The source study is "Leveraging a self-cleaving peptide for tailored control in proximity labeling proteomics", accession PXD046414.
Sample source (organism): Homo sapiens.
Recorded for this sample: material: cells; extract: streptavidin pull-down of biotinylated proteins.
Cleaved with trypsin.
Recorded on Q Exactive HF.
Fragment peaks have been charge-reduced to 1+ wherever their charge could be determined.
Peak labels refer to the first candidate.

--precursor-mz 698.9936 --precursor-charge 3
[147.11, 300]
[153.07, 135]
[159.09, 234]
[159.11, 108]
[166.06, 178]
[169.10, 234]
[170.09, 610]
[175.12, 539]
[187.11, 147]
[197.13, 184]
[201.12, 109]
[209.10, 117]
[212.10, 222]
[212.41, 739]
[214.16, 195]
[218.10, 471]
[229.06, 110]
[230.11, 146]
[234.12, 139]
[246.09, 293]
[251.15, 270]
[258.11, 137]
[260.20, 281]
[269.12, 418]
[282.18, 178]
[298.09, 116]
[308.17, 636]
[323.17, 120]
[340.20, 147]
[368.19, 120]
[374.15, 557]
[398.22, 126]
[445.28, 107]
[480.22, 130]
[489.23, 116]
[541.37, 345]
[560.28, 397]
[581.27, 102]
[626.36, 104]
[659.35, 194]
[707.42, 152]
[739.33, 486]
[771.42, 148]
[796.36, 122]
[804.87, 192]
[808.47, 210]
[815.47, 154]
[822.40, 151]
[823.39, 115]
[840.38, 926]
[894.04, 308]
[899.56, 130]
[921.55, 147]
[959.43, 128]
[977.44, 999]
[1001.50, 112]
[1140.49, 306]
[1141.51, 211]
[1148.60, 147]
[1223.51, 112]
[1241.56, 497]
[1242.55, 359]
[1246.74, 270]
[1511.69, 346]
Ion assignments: {"y1 +R": 175.12, "y4 +YQD": 581.27, "y6 +GT": 739.33, "y7 +T": 840.38, "y8 +H": 977.44, "y8++": 489.23, "y9 +Y": 1140.49, "y10 +T": 1241.56, "y13 +NGV": 1511.69, "y14++ +P": 804.87, "b2 +NM": 246.09, "b3 +Q": 374.15, "y8-H2O": 959.43, "y8-H2O++": 480.22, "y14-NH3++": 796.36, "b2-NH3": 229.06, "a2": 218.10, "int. PNG": 269.12, "int. PNGV": 368.19}
Peptide: NMQLPNGVTYHTGTYQDR [0.99]
Modifications: none
Molecular formula: C89H135N27O30S
Error: +0.0 ppm
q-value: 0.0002
Protein match: Mediator of RNA polymerase II transcription subunit 30 (MED30, Q96HR3)
Protein positions: 57-74
Organism: Homo sapiens
Measured neutral mass: 2093.959 Da
Order not fixed by the main ion series: N1-M2, N6-V8, G13-T14, Y15-D17